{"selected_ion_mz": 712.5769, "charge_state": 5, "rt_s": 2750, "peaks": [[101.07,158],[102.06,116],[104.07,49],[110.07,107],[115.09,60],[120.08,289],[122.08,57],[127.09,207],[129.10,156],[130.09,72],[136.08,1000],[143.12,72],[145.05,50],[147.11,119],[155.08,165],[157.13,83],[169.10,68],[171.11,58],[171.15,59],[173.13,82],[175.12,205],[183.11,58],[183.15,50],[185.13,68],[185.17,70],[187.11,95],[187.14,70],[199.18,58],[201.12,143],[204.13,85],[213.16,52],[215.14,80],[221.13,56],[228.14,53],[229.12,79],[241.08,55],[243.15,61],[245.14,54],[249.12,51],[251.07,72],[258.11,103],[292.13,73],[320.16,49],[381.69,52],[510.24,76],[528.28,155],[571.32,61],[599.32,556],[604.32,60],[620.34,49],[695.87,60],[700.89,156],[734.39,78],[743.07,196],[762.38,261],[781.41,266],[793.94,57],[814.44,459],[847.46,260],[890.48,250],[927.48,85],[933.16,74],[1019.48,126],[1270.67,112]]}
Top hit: RELEAYQQ[Deamidated]VVDQQLRDVSPGYRPITVSPGTR (0.55); or RELEAYQ[Deamidated]QVVDQQLRDVSPGYRPITVSPGTR (0.35)
Neutral mass: 3557.848 Da
Fragment matches (best match): immonium Q at 101.07, immonium E at 102.06, int. PG-CO at 127.09, immonium Y at 136.08, int. PG at 155.08, int. VS-H2O at 169.10, int. TV-CO at 173.13, y1 at 175.12, int. TV-H2O at 183.11, int. VS at 187.11, int. IT-CO at 187.14, int. TV at 201.12, int. IT at 215.14, int. Q[Deamidated]V at 229.12, int. QQ[Deamidated] at 258.11, int. YQ at 292.13, b6^2+ at 381.69, b8^2+ at 510.24, b4 at 528.28, a5 at 571.32, b5 at 599.32, y13^2+ at 700.89, a6 at 734.39, y20^3+ at 743.07, b6 at 762.38, y21^3+ at 781.41, y15^2+ at 793.94, y22^3+ at 814.44, y23^3+ at 847.46, y24^3+ at 890.48, y25^3+ at 933.16, b8 at 1019.48

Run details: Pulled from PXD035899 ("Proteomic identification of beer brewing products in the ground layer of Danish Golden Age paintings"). Recorded for this sample: material: painting ground layer (canvas). The peptides result from digestion with trypsin. Mass spectrometer: Q Exactive HF. Fragmentation method: HCD.